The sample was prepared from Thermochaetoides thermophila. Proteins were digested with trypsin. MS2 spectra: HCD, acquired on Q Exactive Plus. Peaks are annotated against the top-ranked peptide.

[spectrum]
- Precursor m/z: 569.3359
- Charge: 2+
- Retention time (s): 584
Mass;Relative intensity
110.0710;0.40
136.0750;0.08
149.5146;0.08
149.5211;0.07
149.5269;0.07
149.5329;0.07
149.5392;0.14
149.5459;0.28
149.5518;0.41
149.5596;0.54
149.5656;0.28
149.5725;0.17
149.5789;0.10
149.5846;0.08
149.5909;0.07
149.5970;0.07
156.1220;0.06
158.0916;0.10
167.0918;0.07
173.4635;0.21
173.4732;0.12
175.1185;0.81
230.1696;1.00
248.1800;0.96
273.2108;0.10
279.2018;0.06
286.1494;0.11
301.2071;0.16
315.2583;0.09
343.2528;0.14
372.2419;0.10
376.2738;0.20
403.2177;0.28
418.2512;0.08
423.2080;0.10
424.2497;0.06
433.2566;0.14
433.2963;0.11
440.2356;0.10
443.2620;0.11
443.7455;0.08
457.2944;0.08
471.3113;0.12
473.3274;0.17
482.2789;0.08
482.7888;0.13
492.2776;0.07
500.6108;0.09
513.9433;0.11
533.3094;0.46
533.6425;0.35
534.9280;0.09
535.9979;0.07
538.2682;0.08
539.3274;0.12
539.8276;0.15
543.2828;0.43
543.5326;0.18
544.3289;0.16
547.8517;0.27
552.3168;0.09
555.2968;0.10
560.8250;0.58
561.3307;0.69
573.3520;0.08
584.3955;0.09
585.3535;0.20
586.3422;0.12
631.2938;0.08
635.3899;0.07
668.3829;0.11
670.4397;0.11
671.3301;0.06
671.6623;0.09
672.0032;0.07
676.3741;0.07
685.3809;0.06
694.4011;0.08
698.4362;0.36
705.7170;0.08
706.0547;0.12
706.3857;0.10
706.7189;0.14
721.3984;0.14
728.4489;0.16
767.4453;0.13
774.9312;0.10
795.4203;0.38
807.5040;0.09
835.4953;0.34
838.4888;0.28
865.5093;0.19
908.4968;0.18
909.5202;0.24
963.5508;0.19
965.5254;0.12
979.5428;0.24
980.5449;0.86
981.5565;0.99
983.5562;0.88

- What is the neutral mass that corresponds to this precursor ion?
  By the relation M = (m/z − 1.00728) × 2, M is 1136.657 Da.

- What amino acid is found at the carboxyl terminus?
  Arginine (R)

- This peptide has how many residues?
  It has 7 residues.

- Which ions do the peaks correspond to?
  y(1) +R: 175.1185
y(3) +HQ: 440.2356
y(6) +NQL: 795.4203
b(1) +[+229.1629]-L: 343.2528
b(2) +N: 457.2944
b(3) +Q: 585.3535
b(4) +L: 698.4362
b(5) +H: 835.4953
b(5)²⁺: 418.2512
b(6) +Q: 963.5508
b(6)²⁺: 482.2789
y(1)-NH3: 158.0916
y(2)-NH3: 286.1494
y(3)-NH3: 423.2080
a(1): 315.2583
a(4): 670.4397
a(5): 807.5040
precursor-NH3²⁺: 560.8250
imm(H): 110.0710
intact tag: 230.1696
precursor-NH3²⁺ iso1: 561.3307

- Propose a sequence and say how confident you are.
  [+229.1629]-LNQLHQR (0.95)

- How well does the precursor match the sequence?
  The computed m/z is 569.3381; the error is therefore -3.9 ppm.

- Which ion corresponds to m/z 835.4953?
  m/z: 835.4953 | Ion: b(5) | Description: the first 5 residues (LNQLH), charge 1+